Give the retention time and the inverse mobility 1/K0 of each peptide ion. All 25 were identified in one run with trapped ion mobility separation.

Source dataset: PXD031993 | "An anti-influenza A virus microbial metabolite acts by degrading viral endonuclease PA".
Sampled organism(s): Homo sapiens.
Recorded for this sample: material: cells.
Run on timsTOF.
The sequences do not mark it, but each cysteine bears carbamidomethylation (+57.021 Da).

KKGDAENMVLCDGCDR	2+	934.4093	15.4	1.108
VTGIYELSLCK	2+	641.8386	50.4	0.946
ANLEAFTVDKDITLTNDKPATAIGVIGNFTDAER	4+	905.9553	76.7	1.005
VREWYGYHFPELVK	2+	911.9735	52.0	1.149
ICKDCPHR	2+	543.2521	5.9	0.860
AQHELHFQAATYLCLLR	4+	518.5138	60.4	0.831
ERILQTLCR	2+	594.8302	22.5	0.930
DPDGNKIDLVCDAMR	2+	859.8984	42.9	1.073
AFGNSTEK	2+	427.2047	28.2	0.804
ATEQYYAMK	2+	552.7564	17.9	0.886
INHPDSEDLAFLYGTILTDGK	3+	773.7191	78.6	0.936
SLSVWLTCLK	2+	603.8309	68.6	0.930
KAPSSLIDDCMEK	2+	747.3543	25.3	1.039
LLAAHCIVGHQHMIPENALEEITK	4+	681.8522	50.8	0.927
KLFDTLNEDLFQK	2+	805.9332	60.0	1.083
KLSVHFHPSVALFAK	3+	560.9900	41.7	0.918
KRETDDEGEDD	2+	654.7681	0.4	0.903
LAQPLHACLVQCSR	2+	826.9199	29.4	1.080
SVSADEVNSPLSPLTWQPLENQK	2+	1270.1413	73.6	1.319
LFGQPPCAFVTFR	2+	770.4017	68.7	1.017
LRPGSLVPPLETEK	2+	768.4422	41.5	1.042
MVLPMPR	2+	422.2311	42.8	0.782
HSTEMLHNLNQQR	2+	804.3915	11.1	1.072
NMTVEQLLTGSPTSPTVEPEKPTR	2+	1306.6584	57.4	1.329
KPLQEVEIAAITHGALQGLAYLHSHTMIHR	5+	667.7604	77.3	0.910